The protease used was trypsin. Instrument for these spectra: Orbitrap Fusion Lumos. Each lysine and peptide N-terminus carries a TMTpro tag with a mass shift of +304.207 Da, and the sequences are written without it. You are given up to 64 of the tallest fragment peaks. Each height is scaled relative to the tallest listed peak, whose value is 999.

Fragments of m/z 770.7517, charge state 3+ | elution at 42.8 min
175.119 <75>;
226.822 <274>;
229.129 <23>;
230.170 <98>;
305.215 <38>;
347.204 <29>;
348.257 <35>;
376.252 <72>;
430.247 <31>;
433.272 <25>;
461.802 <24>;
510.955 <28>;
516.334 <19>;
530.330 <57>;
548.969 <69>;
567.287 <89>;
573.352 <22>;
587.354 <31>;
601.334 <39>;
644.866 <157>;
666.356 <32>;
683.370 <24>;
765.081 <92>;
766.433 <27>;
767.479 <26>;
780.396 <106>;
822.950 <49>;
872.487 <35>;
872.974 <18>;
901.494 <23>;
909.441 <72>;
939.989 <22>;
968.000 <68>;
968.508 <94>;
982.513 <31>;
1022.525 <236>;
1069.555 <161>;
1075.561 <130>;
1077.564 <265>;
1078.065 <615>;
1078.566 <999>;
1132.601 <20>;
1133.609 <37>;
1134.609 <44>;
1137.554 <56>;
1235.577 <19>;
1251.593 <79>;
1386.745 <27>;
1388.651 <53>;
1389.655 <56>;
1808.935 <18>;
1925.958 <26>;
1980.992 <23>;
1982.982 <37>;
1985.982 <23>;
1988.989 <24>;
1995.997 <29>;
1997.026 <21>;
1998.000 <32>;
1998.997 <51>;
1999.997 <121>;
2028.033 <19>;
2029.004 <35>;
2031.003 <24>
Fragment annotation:
ion	m/z
y1 +R	175.119
y3 +TA	347.204
y5 +GY	567.287
y6 +V	666.356
y7 +N	780.396
y8 +E	909.441
y9 +L	1022.525
y10 +D	1137.554
y11 +N	1251.593
y12 +H	1388.651
y15(2+) +GGK	968.000
b1 +A	376.252
b2 +G	433.272
b4(2+) +GK	461.802
b5(2+) +H	530.330
b6(2+) +N	587.354
b7(2+) +D	644.866
b10(2+) +LEN	822.950
b11(2+) +V	872.487
y2-NH3	229.129
a1	348.257
p-NH3(3+)	765.081
tag ion	305.215
y15(2+) iso1	968.508
y12 iso1	1389.655
Candidate peptides: {"AGGKHNDLENVGYTAR": "99%"}
Mods: only the fixed ones
Molecular formula: C87[13C]14H162N26[15N]4O31
Precursor error: -1.8 ppm
Bond coverage: 12 of 15
Neutral mass: 2309.233 Da
Order not shown by the fragments: G3-K4, G12-Y13, T14-A15